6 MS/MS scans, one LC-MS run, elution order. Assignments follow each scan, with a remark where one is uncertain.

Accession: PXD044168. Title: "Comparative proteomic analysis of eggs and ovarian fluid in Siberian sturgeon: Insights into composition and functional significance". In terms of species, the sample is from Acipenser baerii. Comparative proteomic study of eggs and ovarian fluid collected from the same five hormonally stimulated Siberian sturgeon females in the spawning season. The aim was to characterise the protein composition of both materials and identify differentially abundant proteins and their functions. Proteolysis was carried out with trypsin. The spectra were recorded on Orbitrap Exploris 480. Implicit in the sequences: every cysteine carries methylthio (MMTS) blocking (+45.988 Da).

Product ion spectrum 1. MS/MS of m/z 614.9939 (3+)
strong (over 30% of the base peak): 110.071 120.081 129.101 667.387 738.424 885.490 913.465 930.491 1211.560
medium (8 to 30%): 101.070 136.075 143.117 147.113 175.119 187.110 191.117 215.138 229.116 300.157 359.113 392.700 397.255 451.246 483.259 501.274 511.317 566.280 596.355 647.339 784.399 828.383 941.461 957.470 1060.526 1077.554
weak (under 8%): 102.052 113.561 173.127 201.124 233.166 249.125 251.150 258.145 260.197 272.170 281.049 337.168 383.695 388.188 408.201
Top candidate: KESKEDQLFAAQAHLK [near certain]
Measured neutral mass: 1841.960 Da
Identified fragments:
147.113	y1
260.197	y2
397.255	y3
596.355	y5
667.387	y6
738.424	y7
885.490	y8
258.145	b2
129.101	y1-H2O
941.461	b8-NH3
251.150	int(HL)
408.201	int(AQAH)
101.070	Q immonium
110.071	H immonium
120.081	F immonium

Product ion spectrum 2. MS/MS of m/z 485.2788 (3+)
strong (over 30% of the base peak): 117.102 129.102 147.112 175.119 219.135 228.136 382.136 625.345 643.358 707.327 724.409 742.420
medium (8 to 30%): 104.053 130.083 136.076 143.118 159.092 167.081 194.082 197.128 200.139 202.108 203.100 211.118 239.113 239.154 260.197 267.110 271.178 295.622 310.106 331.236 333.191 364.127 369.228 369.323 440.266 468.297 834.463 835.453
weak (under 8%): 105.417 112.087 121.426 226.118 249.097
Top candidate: no peptide assigned
Measured neutral mass: 1452.815 Da

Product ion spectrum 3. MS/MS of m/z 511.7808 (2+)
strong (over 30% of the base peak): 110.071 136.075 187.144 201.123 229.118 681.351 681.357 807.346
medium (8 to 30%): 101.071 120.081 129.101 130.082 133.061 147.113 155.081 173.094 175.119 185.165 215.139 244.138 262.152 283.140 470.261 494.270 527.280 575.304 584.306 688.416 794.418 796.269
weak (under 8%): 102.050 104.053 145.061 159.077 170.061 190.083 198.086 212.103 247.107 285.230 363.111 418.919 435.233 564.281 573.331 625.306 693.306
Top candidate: VELPGGPPEK [very likely]
Measured neutral mass: 1021.547 Da
Identified fragments:
147.113	y1
470.261	y4
527.280	y5
584.306	y6
681.357	y7
229.118	b2
129.101	y1-H2O
201.123	a2
212.103	int(PGG)

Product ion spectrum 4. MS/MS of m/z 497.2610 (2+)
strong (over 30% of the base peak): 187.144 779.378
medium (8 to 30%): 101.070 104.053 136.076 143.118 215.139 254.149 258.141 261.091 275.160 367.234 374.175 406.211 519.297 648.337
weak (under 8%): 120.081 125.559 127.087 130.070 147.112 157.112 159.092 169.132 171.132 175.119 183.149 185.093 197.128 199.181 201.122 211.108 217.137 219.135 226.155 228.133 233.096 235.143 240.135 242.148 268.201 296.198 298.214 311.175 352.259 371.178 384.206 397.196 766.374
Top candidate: TLMEIMQK [likely]
Measured neutral mass: 992.507 Da
Identified fragments:
147.112	y1
406.211	y3
519.297	y4
648.337	y5
779.378	y6
215.139	b2
258.141	y2-NH3
197.128	b2-H2O
187.144	a2
233.096	int(ME-CO)
261.091	int(ME)
374.175	int(LME)
101.070	Q immonium
104.053	M immonium

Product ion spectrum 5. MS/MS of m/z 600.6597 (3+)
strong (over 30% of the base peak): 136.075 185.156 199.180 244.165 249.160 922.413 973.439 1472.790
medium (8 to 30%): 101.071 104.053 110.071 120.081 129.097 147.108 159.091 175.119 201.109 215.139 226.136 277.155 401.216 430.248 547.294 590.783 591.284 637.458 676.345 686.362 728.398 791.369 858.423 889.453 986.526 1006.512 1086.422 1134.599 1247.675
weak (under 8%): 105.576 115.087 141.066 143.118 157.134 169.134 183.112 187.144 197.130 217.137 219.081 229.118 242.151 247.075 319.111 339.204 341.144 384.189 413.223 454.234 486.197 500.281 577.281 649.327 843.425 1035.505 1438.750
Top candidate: IVDPQIKEYNGIWPK [toss-up]
Measured neutral mass: 1798.957 Da
Identified fragments:
244.165	y2
430.248	y3
1006.512	y8
1134.599	y9
1247.675	y10
1472.790	y12
413.223	y3-NH3
728.398	y12-NH3(2+)
339.204	int(PQI)
341.144	int(DPQ)
101.071	Q immonium
136.075	Y immonium
159.091	W immonium

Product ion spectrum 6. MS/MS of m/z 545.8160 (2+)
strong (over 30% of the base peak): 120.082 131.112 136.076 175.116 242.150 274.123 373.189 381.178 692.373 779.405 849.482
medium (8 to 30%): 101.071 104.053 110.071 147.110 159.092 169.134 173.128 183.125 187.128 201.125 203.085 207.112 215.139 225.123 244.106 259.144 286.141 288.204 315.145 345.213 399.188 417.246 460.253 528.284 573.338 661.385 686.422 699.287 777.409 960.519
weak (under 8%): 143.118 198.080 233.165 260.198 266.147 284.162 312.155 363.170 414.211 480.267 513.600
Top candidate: LQYLIDLGR [very likely]
Measured neutral mass: 1089.617 Da
Identified fragments:
175.116	y1
460.253	y4
573.338	y5
686.422	y6
849.482	y7
242.150	b2
960.519	y8-NH3
480.267	y8-H2O(2+)
225.123	b2-NH3
286.141	int(DLG)
101.071	Q immonium
136.076	Y immonium